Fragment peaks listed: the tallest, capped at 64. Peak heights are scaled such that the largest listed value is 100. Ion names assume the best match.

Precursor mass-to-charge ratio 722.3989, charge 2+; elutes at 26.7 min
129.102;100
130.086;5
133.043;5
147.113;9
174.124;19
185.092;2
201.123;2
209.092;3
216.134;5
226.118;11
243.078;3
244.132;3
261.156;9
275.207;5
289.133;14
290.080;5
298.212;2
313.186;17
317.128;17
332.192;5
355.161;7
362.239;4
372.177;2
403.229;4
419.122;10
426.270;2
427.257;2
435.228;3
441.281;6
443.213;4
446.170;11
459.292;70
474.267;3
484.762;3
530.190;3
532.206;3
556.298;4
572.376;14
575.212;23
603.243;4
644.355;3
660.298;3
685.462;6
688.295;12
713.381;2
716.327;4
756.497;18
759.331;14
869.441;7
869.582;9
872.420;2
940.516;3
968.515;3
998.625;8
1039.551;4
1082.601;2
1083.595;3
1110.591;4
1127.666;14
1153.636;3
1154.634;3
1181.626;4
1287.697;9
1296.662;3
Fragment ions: 147.11: y1, 275.21: y2, 362.24: y3, 459.29: y4, 572.38: y5, 685.46: y6, 756.50: y7, 869.58: y8, 998.63: y9, 1127.67: y10, 1287.70: y11, 644.36: y11(2+), 317.13: b2, 446.17: b3, 575.21: b4, 688.30: b5, 759.33: b6, 872.42: b7, 130.09: y1-NH3, 441.28: y4-H2O, 129.10: a1, 289.13: a2, 660.30: a5, 185.09: PS internal, 216.13: SK internal, 290.08: C[+57.0215]E internal, 298.21: IAI internal, 313.19: PSK internal, 372.18: EEI internal, 419.12: C[+57.0215]EE internal, 426.27: IPSK internal, 427.26: EIAI internal, 443.21: EEIA internal, 532.21: C[+57.0215]EEI internal, 133.04: Imm-C(cam)
Leading candidate: [+57.0215]-VC[+57.0215]EEIAIIPSKK
How sure: probable
Monoisotopic mass: 1442.7803 Da
Share of listed intensity explained: 77%
Organism: Homo sapiens
Neutral mass: 1442.783 Da

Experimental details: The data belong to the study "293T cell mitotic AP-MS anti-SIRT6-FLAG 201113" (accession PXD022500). The sample was prepared from Homo sapiens. Digestion enzyme: trypsin. MS instrument: Q Exactive HF | fragmentation: HCD.